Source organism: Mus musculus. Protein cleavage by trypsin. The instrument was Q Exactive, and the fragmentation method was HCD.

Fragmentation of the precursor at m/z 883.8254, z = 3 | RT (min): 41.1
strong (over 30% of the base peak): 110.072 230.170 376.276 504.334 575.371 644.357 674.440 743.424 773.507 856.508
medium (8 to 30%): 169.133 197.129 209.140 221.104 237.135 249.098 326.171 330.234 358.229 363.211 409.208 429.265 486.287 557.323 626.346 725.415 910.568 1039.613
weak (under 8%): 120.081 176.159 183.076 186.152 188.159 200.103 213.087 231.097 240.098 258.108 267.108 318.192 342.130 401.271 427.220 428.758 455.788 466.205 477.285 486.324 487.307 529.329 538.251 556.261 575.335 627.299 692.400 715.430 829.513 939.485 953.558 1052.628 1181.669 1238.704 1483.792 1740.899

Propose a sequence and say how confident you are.
(+229.16)-QAGASVLPVETEAQEHVVAQK(+229.16)
Probability correct: 0.99
Other possibilities: -

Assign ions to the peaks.
856.508 is b7, 674.440 is y4, 575.371 is y3, 230.170 is tag ion, 743.424 is b6, 110.072 is immonium H, 376.276 is y1, 644.357 is b5, 504.334 is y2, 773.507 is y5, 358.229 is b1, 725.415 is b6-H2O, 557.323 is b4, 326.171 is internal PVE, 169.133 is internal PV-CO, 910.568 is y6, 197.129 is internal PV, 626.346 is b5-H2O, 209.140 is internal HV-CO, 429.265 is b2, 237.135 is internal HV, 486.287 is b3, 330.234 is a1, 1039.613 is y7, 249.098 is internal EH-H2O, 267.108 is internal EH, 529.329 is a4, 715.430 is a6, 487.307 is y2-NH3, 213.087 is internal ET-H2O, 556.261 is internal PVETE, 231.097 is internal ET, 1181.669 is b10, 1052.628 is b9, 258.108 is internal QE, 455.788 is y6^2, 401.271 is a2, 427.220 is internal PVET, 486.324 is y2-H2O, 575.335 is y8-H2O^2, 200.103 is internal AQ, 1238.704 is y9, 240.098 is internal QE-H2O, 627.299 is internal PVETEA, 466.205 is internal AQEH, 953.558 is b8

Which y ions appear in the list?
y1, y2, y3, y4, y5, y6, y7 and y9.

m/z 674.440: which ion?
The identity of the m/z 674.440 peak is y4: the last 4 residues (VAQK), charge 1+.